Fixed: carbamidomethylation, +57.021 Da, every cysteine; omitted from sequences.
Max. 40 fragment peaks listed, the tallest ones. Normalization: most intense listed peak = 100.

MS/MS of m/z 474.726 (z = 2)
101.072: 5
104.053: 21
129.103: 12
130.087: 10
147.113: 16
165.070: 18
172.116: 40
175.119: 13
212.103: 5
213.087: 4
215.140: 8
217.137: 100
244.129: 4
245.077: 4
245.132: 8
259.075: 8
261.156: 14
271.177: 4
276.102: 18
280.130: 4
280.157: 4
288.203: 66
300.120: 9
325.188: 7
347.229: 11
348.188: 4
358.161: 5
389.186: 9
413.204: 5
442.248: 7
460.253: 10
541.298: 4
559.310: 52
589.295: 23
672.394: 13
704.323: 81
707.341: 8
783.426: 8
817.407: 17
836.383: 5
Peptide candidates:
1. MIDEGDLR, 99%
PTMs: none; Theoretical neutral mass: 947.4382 Da; Share of listed intensity explained: 53%; Bond coverage: 6 of 7; Protein: Geranylgeranyl diphosphate reductase, chloroplastic (CHLP, Q9CA67); Residues: 370-377; Observed mass: 947.437 Da
Annotated peaks:
- M immonium, 104.053
- y1, 175.119
- a2, 217.137
- int. DE, 245.077
- b2, 245.132
- y2-NH3, 271.177
- y2, 288.203
- int. IDE, 358.161
- y4, 460.253
- y5, 589.295
- y6, 704.323
- y7, 817.407

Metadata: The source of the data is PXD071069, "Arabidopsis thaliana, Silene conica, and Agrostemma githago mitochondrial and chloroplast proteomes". Experimental condition: organism: Arabidopsis thaliana; strain: Col-0; material: purified chloroplasts from rosette leaves; time: about 9 weeks after sowing; medium: potting mix, short day (10 h light); extract: PreOmics iST lysis, S-trap tryptic digest. The proteins were cleaved with trypsin. Instrument used: Q Exactive HF. Fragmentation used: HCD.